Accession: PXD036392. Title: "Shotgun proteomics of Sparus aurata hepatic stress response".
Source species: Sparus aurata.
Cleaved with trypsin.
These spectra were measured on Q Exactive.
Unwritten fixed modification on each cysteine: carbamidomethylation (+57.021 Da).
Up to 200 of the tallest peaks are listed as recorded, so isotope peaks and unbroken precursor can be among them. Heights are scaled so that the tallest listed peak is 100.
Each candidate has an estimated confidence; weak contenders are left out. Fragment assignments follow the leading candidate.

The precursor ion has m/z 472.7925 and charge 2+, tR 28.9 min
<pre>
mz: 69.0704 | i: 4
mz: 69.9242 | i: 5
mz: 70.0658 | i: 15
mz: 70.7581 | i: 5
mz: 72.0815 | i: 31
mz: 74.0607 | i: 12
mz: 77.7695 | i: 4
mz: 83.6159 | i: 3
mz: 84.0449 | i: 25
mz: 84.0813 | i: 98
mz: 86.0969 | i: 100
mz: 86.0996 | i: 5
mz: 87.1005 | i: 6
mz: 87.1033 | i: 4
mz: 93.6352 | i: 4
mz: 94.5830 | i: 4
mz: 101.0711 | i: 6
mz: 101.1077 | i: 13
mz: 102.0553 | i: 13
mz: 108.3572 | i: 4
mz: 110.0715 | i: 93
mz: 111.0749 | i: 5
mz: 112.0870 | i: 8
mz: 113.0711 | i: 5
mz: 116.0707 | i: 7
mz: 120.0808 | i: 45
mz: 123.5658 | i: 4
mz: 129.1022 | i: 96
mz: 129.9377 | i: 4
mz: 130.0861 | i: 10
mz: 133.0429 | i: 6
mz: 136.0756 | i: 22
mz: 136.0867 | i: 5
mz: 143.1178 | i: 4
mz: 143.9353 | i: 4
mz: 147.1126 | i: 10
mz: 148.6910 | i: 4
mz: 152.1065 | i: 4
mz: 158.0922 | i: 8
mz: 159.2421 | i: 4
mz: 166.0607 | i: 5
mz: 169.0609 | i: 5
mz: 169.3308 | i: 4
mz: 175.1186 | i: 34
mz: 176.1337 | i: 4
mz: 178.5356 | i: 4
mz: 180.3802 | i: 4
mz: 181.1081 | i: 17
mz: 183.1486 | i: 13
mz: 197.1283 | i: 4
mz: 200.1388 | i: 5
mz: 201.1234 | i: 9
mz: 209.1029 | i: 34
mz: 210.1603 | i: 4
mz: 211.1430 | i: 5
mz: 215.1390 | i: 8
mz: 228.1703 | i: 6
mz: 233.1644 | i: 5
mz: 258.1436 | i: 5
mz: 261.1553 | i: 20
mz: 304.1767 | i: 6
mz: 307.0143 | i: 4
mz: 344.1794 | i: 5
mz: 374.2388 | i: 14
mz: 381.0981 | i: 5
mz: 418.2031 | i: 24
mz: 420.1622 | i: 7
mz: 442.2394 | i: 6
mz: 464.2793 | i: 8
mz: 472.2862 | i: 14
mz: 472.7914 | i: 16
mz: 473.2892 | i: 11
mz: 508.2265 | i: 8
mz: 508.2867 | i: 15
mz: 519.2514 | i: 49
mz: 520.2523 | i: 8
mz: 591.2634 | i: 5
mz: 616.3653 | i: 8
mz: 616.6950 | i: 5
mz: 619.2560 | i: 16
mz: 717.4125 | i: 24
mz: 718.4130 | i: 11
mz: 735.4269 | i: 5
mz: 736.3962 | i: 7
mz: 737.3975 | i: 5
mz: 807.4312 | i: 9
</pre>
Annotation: 86.0969: imm L/I, 84.0813: imm K-NH3, 129.1022: y1-H2O, 72.0815: imm V, 84.0449: imm E-H2O, 717.4125: y7, 261.1553: y3, 472.7914: precursor++, 374.2388: y4, 102.0553: imm E, 101.1077: a1, 74.0607: imm T, 718.4130: y7 iso1, 473.2892: precursor++ iso1, 147.1126: y1, 130.0861: y1-NH3, 616.3653: y6, 464.2793: precursor-NH3++, 228.1703: b2, 87.1005: imm L/I iso1, 211.1430: b2-NH3, 344.1794: internal TLE, 210.1603: b2-H2O
Sequence: KVTLELGGK - likely, 70%; else anything else - unlikely, 30%